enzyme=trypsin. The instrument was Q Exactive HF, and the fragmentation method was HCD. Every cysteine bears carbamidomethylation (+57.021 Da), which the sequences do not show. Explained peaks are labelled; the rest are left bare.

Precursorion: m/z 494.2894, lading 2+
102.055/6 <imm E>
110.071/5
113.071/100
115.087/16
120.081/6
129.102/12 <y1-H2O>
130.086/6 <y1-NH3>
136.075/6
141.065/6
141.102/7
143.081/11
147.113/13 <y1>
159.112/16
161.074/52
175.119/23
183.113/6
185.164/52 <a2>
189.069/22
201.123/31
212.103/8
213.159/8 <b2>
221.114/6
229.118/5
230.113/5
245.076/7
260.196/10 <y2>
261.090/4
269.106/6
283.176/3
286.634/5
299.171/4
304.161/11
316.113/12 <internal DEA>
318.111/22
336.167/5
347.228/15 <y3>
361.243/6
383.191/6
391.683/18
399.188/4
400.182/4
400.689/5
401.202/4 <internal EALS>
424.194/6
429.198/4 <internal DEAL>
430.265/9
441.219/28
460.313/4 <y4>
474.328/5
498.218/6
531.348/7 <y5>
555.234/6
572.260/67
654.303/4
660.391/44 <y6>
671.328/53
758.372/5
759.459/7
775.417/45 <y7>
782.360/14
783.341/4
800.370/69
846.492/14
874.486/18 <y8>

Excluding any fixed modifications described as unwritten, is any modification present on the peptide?
No, none to report.

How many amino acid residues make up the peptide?
The peptide is 9 residues long.

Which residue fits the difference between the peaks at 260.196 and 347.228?
gap=87.032; residue=serine (S); residue mass=87.032

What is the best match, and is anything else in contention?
{"IVDEALSLK": 0.99}

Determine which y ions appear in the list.
y1, y2, y3, y4, y5, y6, y7 and y8.